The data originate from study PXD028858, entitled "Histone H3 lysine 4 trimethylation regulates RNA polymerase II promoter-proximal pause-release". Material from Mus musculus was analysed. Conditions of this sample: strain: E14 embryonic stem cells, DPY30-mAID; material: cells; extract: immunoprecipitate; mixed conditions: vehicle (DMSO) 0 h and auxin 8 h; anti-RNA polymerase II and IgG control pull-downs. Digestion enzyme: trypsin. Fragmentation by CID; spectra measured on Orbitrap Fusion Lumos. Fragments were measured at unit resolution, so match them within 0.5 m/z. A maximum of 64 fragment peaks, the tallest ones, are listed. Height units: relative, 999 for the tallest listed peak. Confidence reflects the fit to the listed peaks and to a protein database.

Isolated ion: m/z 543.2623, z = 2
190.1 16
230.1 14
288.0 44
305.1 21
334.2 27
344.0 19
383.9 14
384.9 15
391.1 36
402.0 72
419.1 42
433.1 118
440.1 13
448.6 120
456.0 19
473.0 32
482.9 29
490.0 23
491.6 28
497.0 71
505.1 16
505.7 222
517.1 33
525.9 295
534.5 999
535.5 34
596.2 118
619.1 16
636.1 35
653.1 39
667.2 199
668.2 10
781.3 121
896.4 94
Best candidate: (tmtpro)-QYANDNG
ID confidence: 99%
Molecular formula: C39[13C]7H69N11[15N]2O17
Theoretical neutral mass: 1084.5110 Da
Precursor error: -0.9 ppm
Intensity explained: 65%
Bond coverage: 5 of 6
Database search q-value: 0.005
Precursor neutral mass: 1084.510 Da
Annotation:
prec-H2O++ 534.5
b3+ 667.2
b4+ 781.3
b2+ 596.2
b1+ 433.1
b5+ 896.4
y4-NH3+ 402.0
y3-NH3+ 288.0
y4+ 419.1
y6+ 653.1
y6-NH3+ 636.1
y5-NH3+ 473.0
y5+ 490.0
y3+ 305.1
b3+ M+1 668.2